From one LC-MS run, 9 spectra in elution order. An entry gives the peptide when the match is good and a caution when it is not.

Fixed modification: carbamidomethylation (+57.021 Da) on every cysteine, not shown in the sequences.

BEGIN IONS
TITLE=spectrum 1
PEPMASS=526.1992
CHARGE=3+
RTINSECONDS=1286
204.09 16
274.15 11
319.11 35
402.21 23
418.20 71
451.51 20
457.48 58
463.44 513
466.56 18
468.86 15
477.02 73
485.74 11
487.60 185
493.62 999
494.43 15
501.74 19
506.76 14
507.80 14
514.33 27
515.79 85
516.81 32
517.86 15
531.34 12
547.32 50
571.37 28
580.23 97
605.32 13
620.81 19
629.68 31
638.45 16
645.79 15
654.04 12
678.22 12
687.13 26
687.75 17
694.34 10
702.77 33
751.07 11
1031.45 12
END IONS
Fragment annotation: 319.11: y3 +DGK; 418.20: y4 +V; 547.32: y5 +E; 451.51: b8 2+; 515.79: b9 2+ +E; 580.23: b10 2+ +E; 629.68: b11 2+ +V; 402.21: b8-H3PO4 2+; 571.37: b10-H2O 2+; 493.62: precursor-H3PO4 3+
Proposed peptide: KGTGDCS[+79.9663]DEEVDGK
Match probability: 0.80
Runners-up: KGT[+79.9663]GDCSDEEVDGK (prob. 0.10)
The site of the modification is ambiguous.

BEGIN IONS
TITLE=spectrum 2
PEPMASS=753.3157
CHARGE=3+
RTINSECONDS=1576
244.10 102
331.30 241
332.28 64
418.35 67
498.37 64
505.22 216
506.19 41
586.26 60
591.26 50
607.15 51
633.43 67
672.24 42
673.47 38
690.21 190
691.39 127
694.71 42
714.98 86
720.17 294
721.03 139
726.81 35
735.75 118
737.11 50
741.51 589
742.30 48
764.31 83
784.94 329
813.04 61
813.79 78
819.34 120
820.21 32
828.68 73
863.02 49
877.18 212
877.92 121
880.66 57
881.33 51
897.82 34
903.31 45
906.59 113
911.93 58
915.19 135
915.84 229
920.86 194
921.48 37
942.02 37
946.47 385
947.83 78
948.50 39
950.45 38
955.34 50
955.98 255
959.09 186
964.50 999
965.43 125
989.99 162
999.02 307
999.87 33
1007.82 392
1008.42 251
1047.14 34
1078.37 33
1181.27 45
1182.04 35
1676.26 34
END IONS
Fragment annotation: 244.10: y2 +PK; 331.30: y3 +S; 418.35: y4 +S; 505.22: y5 +S; 633.43: y6 +Q; 690.21: y7 +G; 819.34: y8 +E; 948.50: y9 +E; 880.66: y15 2+; 498.37: b5; 1181.27: b10; 591.26: b10 2+; 720.17: b12 2+ +EE; 784.94: b13 2+ +E; 877.18: b15 2+ +GQ; 920.86: b16 2+ +S; 964.50: b17 2+ +S; 1007.82: b18 2+ +S; 672.24: y7-H2O; 607.15: b11-H3PO4 2+; 735.75: b13-H3PO4 2+; 764.31: b14-H3PO4 2+; 828.68: b15-H3PO4 2+; 911.93: b16-H2O 2+; 915.84: b17-H3PO4 2+; 955.34: b17-H2O 2+; 959.09: b18-H3PO4 2+; 999.02: b18-H2O 2+; 506.19: y5 13C; 820.21: y8 13C
Proposed peptide: KAQAVS[+79.9663]EEEEEEEGQSSSPK
Match probability: 0.99

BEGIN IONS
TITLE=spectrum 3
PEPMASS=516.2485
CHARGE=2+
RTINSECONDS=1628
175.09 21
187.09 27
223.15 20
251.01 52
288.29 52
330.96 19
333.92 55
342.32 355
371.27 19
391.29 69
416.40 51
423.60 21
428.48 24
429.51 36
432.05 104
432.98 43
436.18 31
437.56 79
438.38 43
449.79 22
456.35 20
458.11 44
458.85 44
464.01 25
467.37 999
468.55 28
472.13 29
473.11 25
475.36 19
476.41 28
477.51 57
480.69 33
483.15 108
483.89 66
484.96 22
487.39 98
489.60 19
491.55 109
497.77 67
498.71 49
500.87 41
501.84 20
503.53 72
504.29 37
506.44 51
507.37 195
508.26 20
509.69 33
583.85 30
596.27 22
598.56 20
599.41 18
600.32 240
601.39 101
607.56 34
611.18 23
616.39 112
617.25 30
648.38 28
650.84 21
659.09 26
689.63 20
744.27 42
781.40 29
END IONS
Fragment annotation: 175.09: y1 +R; 288.29: y2 +I; 416.40: y3 +K; 503.53: y4 +S; 600.32: y5 +P; 781.40: y6 +T[+79.9663]; 432.05: b3 +SYT[+79.9663]; 616.39: b5 +PS; 744.27: b6 +K; 342.32: y6-H3PO4 2+; 467.37: precursor-H3PO4 2+; 507.37: precursor-H2O 2+; 601.39: y5 13C; 617.25: b5 13C
Proposed peptide: SYT[+79.9663]PSKIR
Match probability: 0.99

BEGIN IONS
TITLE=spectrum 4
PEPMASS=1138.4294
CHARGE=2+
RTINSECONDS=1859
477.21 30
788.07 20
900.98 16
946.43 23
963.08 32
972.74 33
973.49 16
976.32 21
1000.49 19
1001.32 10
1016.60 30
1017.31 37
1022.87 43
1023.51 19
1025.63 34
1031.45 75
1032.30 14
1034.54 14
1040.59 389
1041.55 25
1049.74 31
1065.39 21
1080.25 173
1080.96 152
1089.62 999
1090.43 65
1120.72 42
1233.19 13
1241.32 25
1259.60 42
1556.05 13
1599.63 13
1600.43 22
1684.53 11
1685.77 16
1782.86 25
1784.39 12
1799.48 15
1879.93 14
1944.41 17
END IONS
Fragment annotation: 477.21: y4; 1259.60: y10; 1017.31: b8; 1684.53: b13; 1799.48: b14 +D; 946.43: y8-NH3; 1241.32: y10-H2O; 1600.43: y13-NH3; 1025.63: y17-H3PO4 2+; 972.74: b16-H3PO4 2+; 1016.60: b17-H3PO4 2+; 1089.62: precursor-H3PO4 2+
Proposed peptide: KTS[+79.9663]FDENDS[+79.9663]EELEDKDSK
Match probability: 0.75
Runners-up: KT[+79.9663]SFDENDS[+79.9663]EELEDKDSK (prob. 0.25)
The site of the modification is ambiguous.

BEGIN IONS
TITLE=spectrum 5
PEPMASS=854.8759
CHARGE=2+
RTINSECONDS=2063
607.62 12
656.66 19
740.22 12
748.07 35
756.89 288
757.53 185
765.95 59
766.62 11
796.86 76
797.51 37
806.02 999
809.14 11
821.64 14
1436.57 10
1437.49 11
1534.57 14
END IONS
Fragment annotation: 1534.57: b13; 1436.57: b13-H3PO4; 806.02: precursor-H3PO4 2+; 1437.49: b13-H3PO4 13C
Proposed peptide: [-17.0265]-QSVVYGGKS[+79.9663]T[+79.9663]IRDR
Match probability: 0.50
Runners-up: [-17.0265]-QSVVY[+79.9663]GGKST[+79.9663]IRDR (prob. 0.15); [-17.0265]-QSVVY[+79.9663]GGKS[+79.9663]TIRDR (prob. 0.10); [-17.0265]-QS[+79.9663]VVYGGKST[+79.9663]IRDR (prob. 0.05); anything else (prob. 0.20)
The site of the modification is ambiguous.

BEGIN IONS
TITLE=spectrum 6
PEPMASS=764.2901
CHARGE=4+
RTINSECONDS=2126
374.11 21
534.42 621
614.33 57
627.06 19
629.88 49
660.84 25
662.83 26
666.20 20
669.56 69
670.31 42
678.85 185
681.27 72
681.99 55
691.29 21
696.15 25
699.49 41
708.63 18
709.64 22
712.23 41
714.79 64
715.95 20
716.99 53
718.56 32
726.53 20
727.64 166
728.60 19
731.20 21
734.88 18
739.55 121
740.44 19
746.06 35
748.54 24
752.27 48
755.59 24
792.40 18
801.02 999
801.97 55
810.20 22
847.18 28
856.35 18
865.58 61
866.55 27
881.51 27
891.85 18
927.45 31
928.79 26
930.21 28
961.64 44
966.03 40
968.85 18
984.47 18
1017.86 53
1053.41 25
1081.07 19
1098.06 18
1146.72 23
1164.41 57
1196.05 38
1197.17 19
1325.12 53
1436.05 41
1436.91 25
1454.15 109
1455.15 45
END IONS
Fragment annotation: 748.54: y6; 716.99: y13 2+; 801.02: y15 2+ +PA; 534.42: y15 3+; 865.58: y16 2+ +E; 930.21: y17 2+ +E; 696.15: b6-H3PO4; 678.85: b12-H3PO4 2+; 727.64: b13-H3PO4 2+ or b12 2+; 1454.15: b12 or b26 2+; 739.55: precursor-H3PO4 4+
Proposed peptide: TQS[+79.9663]DDS[+79.9663]GDDDEEPAAPADNSELHHTLK
Match probability: 0.50
Runners-up: T[+79.9663]QSDDS[+79.9663]GDDDEEPAAPADNSELHHTLK (prob. 0.25); T[+79.9663]QS[+79.9663]DDSGDDDEEPAAPADNSELHHTLK (prob. 0.10)
The site of the modification is ambiguous.

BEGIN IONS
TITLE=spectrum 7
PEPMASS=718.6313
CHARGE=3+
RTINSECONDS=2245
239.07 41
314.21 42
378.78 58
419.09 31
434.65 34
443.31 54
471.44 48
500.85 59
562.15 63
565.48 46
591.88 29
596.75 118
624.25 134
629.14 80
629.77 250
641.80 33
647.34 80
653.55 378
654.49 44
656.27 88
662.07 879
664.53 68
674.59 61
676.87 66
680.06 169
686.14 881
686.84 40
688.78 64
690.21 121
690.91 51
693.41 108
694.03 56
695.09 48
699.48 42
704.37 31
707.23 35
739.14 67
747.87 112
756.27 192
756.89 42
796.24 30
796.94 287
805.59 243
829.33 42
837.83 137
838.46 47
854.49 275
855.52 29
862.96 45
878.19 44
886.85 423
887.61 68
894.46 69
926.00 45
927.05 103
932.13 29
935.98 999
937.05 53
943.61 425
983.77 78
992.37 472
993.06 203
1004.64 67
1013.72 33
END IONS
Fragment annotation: 471.44: y4; 756.27: y6 +ER; 500.85: y8 2+ +DE; 565.48: y9 2+ +E; 629.77: y10 2+ +E; 796.94: y12 2+ +S[+79.9663]S[+79.9663]; 854.49: y13 2+ +D; 935.98: y14 2+ +Y; 624.25: y14 3+; 992.37: y15 2+ +L; 662.07: y15 3+; 562.15: b5; 1004.64: b16 2+; 747.87: y12-H3PO4 2+; 805.59: y13-H3PO4 2+; 886.85: y14-H3PO4 2+; 943.61: y15-H3PO4 2+; 686.14: precursor-H3PO4 3+
Proposed peptide: GLLYDS[+79.9663]S[+79.9663]EEDEERPARK
Match probability: 0.99

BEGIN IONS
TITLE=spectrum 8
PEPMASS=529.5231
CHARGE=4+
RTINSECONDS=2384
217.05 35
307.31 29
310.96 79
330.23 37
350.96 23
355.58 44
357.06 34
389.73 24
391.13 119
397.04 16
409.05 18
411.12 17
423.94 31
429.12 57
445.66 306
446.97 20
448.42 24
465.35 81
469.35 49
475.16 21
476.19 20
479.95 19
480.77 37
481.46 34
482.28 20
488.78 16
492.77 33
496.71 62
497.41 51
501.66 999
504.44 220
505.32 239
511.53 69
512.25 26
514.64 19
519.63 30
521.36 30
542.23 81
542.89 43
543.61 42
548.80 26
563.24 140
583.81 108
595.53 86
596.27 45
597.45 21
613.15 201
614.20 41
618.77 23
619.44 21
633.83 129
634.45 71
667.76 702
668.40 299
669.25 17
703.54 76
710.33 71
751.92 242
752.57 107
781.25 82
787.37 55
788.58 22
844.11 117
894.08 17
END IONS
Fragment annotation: 583.81: y10 2+; 667.76: y12 2+ +PA; 445.66: y12 3+; 751.92: y14 2+ +PA; 501.66: y14 3+; 787.37: y15 2+ +A; 844.11: y16 2+ +L; 633.83: y18 3+ +LV; 217.05: b2 +SE; 429.12: b4 +LV; 542.23: b5 +L; 613.15: b6 +A; 710.33: b7 +P; 781.25: b8 +A; 391.13: b8 2+; 475.16: b10 2+ +PA; 618.77: y12-H3PO4 2+; 563.24: y16 3+ or y17-H3PO4 3+; 505.32: precursor-H3PO4 4+; 614.20: b6 13C
Proposed peptide: SELVLAPAPAPAATHS[+79.9663]PLHR
Match probability: 0.90
Runners-up: SELVLAPAPAPAAT[+79.9663]HSPLHR (prob. 0.10)
The site of the modification is ambiguous.

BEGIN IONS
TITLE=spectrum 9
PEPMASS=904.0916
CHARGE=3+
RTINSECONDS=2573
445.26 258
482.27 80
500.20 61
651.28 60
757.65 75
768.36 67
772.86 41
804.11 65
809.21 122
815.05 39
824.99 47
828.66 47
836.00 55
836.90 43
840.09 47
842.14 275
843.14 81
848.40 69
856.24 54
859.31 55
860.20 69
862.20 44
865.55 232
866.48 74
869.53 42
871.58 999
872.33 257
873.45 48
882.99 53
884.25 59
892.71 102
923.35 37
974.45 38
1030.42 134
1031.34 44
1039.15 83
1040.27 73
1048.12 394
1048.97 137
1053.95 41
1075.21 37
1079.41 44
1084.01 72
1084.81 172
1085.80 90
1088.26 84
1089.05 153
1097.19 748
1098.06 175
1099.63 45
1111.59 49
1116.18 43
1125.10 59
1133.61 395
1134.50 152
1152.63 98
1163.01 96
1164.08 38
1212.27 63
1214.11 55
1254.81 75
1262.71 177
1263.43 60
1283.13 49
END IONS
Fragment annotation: 445.26: y4; 768.36: y7 +SHV; 651.28: y12 2+; 1097.19: y20 2+; 1262.71: y23 2+ +TTE; 842.14: y23 3+; 1084.01: b20 2+; 1133.61: b21 2+ +V; 1152.63: y21-H2O 2+; 1163.01: y22-H3PO4 2+; 500.20: b5-H2O; 1099.63: b11-H3PO4; 865.55: b17-H3PO4 2+; 1084.81: b21-H3PO4 2+; 1030.42: y9 or b10; 1048.12: y20-H3PO4 2+ or y19 2+; 871.58: precursor-H3PO4 3+
Proposed peptide: SVTTEPSSLKS[+79.9663]PDASIFDSHVPSNK
Match probability: 0.65
Runners-up: SVTTEPSS[+79.9663]LKSPDASIFDSHVPSNK (prob. 0.15); SVTTEPS[+79.9663]SLKSPDASIFDSHVPSNK (prob. 0.15)
The site of the modification is ambiguous.

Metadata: The biological material was derived from Mus musculus. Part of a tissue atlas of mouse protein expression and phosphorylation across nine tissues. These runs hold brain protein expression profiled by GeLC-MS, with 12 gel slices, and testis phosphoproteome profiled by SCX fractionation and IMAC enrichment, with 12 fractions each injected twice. Digested with trypsin. Which instrument and fragmentation? LTQ Orbitrap and CID. Low-resolution MS/MS; allow 0.5 m/z on fragment masses.